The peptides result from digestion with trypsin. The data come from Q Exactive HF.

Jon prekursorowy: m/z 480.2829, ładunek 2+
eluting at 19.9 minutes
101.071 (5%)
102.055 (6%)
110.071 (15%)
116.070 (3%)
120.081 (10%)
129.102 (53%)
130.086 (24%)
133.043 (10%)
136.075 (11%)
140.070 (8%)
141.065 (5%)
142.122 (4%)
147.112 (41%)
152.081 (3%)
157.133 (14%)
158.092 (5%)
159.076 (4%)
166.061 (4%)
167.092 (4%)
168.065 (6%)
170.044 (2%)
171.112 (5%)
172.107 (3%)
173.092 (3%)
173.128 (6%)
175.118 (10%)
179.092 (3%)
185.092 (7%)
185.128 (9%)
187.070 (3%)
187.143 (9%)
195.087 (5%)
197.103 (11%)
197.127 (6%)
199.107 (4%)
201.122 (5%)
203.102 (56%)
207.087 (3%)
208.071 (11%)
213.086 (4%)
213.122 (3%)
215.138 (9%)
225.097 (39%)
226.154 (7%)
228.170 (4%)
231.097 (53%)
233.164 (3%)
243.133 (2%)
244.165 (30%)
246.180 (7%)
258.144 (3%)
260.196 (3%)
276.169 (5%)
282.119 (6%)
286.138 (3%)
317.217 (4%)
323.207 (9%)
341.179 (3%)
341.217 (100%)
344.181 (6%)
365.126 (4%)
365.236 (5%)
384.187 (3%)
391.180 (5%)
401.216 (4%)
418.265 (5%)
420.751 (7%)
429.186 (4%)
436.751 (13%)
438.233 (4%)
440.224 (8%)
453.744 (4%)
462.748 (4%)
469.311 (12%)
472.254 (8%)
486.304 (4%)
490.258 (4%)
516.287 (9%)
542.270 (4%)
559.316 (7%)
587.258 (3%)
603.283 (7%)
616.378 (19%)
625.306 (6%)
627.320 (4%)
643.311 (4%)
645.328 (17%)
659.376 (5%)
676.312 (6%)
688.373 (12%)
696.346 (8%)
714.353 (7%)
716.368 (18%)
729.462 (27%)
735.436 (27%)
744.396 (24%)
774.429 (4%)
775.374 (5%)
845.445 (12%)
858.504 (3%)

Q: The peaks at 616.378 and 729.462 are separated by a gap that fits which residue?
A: The spacing of 113.084 matches leucine or isoleucine (L/I), whose residue mass is 113.084.

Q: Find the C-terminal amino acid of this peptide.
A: Lysine, K.

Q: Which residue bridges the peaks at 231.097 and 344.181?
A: Taking the difference yields 113.084, in agreement with leucine or isoleucine (L/I), residue mass 113.084.

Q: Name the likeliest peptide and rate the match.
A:
1) TEIFKPPK | 0.99

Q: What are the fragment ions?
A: immonium E (102.055) | immonium F (120.081) | y1-H2O+ (129.102) | y1-NH3+ (130.086) | y1+ (147.112) | a2+ (203.102) | b2-H2O+ (213.086) | y2-H2O+ (226.154) | b2+ (231.097) | y2+ (244.165) | y3-H2O+ (323.207) | y3+ (341.217) | b3+ (344.181) | y6++ (365.236) | y7-H2O++ (420.751) | y4+ (469.311) | internal-IFKP (486.304) | y5+ (616.378) | y6+ (729.462) | y7+ (858.504)

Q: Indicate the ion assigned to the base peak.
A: m/z: 341.217 | Ion: y3+ | Description: the last 3 residues (PPK), charge 1+

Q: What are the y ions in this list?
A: y1, y2, y3, y4, y5, y6 and y7.